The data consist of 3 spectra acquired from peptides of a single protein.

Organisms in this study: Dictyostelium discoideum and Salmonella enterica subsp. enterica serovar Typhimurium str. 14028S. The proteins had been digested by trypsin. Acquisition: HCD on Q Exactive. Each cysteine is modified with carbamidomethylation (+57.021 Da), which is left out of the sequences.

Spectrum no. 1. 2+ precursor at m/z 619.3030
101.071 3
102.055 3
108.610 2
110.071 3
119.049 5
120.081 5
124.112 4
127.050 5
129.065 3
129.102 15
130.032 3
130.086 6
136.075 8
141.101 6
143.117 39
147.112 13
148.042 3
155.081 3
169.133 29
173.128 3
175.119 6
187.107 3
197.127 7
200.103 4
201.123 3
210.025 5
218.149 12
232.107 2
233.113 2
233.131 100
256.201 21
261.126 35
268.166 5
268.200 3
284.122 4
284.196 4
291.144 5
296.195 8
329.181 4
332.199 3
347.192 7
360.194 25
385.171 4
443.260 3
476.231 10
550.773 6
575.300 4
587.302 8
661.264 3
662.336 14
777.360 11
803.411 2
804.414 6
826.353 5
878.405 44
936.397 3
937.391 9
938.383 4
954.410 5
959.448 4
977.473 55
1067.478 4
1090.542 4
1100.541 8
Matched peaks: y1 = 147.11 | y2 = 218.15 | y3 = 347.19 | y4 = 476.23 | y5 = 575.30 | y6 = 662.34 | y7 = 777.36 | y8 = 878.41 | y9 = 977.47 | b2 = 261.13 | b3 = 360.19 | y1-H2O = 129.10 | y1-NH3 = 130.09 | y2-NH3 = 201.12 | y3-H2O = 329.18 | b2-CH4SO = 197.13 | b3-CH4SO = 296.20 | a2 = 233.13 | a3 = 332.20 | prec-CH4SO^2 = 587.30 | int(SV) = 187.11 | imm(E) = 102.06
Interpretation: M(ox)IVTDSVEEAK (confident, 99%)

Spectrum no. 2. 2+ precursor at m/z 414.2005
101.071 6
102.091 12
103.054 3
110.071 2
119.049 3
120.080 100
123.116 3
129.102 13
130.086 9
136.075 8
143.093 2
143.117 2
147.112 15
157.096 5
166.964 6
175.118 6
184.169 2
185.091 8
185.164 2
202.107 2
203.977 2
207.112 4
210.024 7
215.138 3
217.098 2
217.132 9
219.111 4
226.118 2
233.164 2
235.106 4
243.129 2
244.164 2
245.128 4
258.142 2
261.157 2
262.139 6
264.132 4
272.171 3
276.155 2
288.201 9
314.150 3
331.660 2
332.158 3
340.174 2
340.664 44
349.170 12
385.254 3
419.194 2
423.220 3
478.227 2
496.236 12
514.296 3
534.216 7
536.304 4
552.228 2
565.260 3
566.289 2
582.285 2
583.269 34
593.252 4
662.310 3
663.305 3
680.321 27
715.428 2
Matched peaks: y1 = 147.11 | y2 = 262.14 | y3 = 349.17 | y4 = 496.24 | y5 = 583.27 | y6 = 680.32 | y6^2 = 340.66 | b2 = 245.13 | b3 = 332.16 | y1-H2O = 129.10 | y1-NH3 = 130.09 | y4-H2O = 478.23 | y5-H2O = 565.26 | y6-H2O = 662.31 | y6-H2O^2 = 331.66 | b3-H2O = 314.15 | a2 = 217.13 | int(PS-CO) = 157.10 | int(PS) = 185.09 | int(SF-CO) = 207.11 | int(SF) = 235.11 | int(PSFSN(deam)) = 534.22 | imm(F) = 120.08
Interpretation: FPSFSN(deam)K (confident, 99%)

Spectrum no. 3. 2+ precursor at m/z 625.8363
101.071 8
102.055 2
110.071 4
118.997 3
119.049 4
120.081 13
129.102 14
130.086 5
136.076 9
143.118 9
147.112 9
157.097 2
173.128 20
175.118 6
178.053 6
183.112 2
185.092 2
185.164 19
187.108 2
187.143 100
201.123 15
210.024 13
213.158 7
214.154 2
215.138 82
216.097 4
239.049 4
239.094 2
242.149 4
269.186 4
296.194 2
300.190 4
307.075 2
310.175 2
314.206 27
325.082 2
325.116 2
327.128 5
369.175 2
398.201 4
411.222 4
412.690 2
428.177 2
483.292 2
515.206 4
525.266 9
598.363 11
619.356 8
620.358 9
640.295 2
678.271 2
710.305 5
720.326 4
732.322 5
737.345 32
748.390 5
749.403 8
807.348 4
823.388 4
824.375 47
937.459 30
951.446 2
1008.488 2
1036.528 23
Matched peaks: y1 = 147.11 | y2 = 310.18 | y3 = 411.22 | y4 = 525.27 | y5 = 640.30 | y6 = 737.35 | y6^2 = 369.18 | y7 = 824.38 | y7^2 = 412.69 | y8 = 937.46 | y9 = 1036.53 | b2 = 215.14 | b3 = 314.21 | y1-H2O = 129.10 | y1-NH3 = 130.09 | y7-NH3 = 807.35 | b3-H2O = 296.19 | a2 = 187.14 | int(SP-CO) = 157.10 | int(IS-CO) = 173.13 | int(IS-H2O) = 183.11 | int(SP) = 185.09 | int(LV-CO) = 185.16 | int(IS) = 201.12 | int(LV) = 213.16 | int(NT) = 216.10 | int(VIS) = 300.19 | int(PDN) = 327.13 | int(PDNT) = 428.18 | imm(Y) = 136.08
Interpretation: TLVISPDNTYK (confident, 99%)

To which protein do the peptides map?
Calreticulin (crtA, Q23858, Dictyostelium discoideum).

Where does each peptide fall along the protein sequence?
FPSFSNK (81-87), TLVISPDNTYK (173-183), MIVTDSVEEAK (331-341).

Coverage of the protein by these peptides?
7% of the protein: 29 of 424 residues.